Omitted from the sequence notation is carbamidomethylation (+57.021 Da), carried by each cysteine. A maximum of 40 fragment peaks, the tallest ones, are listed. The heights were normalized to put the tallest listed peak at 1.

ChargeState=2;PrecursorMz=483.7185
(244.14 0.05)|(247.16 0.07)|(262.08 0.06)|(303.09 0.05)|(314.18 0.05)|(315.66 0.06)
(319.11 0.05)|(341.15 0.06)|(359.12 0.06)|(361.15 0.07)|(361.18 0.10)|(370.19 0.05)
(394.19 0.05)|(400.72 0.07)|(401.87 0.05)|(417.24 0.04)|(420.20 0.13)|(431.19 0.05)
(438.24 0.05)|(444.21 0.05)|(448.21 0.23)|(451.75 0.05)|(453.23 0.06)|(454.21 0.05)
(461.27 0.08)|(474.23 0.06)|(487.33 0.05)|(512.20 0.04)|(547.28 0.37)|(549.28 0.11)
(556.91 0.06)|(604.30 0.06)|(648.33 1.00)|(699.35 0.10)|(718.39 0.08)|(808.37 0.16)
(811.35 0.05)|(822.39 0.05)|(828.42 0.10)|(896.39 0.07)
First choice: ASCTVSDAR
Estimated probability: 0.99
Elemental formula: C36H63N13O16S; Share of listed intensity explained: 52%; Cleavages seen: 5 of 8; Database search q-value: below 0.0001; Protein: Uncharacterized protein (CCNA_00398, A0A0H3C6R0); Neutral mass: 965.422 Da; Peptide ends: one end was not made by the enzyme
Annotation: 648.33 [y6]; 547.28 [y5]; 448.21 [y4]; 808.37 [y7]; 361.18 [y3]; 361.15 [internal CTV]; 315.66 [y6-H2O^2+]; 319.11 [b3]; 431.19 [y4-NH3]

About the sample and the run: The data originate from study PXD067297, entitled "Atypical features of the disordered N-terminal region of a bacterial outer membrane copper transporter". Origin (species): Caulobacter vibrioides NA1000. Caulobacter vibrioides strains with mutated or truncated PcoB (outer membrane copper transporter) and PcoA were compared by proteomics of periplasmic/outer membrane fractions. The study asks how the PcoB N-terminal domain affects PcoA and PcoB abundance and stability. Sample conditions: strain: NA1000; medium: PYE. Protein digestion was performed with trypsin. Analysis was carried out on timsTOF Pro.